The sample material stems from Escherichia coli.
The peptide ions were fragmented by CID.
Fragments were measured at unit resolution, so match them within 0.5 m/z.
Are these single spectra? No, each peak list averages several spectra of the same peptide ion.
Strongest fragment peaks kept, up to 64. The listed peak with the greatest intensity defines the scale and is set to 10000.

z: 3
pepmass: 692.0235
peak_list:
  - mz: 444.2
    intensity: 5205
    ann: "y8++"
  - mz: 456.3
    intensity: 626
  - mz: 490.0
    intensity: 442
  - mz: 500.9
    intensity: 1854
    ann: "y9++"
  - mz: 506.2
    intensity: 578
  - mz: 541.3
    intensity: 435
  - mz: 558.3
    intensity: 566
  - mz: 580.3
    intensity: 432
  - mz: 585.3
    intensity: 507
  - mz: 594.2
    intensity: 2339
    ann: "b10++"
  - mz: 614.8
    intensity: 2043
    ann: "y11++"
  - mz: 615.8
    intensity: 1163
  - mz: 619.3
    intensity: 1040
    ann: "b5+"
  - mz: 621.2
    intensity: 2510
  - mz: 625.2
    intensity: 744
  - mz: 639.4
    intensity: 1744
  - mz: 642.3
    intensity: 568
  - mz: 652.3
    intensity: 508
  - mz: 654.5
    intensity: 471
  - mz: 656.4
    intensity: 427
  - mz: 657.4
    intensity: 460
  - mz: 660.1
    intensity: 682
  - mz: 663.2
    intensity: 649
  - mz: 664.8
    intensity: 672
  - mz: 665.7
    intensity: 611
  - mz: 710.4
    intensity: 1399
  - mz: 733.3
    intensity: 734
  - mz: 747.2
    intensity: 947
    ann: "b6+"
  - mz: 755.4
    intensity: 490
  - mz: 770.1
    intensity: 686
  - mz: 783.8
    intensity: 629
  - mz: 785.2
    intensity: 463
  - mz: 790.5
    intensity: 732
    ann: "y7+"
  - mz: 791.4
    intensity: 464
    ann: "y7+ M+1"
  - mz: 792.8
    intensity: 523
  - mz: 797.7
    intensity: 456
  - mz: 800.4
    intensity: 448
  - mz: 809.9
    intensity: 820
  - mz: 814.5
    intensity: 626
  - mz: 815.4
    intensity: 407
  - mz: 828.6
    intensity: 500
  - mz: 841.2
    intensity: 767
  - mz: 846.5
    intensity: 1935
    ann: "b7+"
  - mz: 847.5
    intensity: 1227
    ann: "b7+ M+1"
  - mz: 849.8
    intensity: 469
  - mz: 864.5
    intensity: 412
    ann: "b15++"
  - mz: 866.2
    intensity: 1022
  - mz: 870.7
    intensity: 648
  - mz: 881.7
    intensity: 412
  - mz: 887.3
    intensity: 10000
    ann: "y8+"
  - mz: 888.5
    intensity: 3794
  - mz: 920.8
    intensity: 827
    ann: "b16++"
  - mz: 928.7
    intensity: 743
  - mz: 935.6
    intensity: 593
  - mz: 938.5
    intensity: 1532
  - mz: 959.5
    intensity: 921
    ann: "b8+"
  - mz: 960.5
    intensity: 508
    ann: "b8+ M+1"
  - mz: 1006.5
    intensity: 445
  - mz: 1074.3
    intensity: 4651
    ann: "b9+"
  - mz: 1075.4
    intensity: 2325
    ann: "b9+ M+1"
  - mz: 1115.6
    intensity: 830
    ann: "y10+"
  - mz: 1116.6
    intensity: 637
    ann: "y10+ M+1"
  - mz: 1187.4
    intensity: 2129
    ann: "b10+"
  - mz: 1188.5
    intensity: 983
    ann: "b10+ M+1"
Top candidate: INMMEQVLDIPSQEVISK (confidence 0.90)
Modifications: none
Theoretical neutral mass: 2073.0486 Da
Protein match: Protein QmcA (qmcA, P0AA53)
Protein's organism: Escherichia coli
Residues whose order the peaks leave open: I1-E5, S12-V15, S17-K18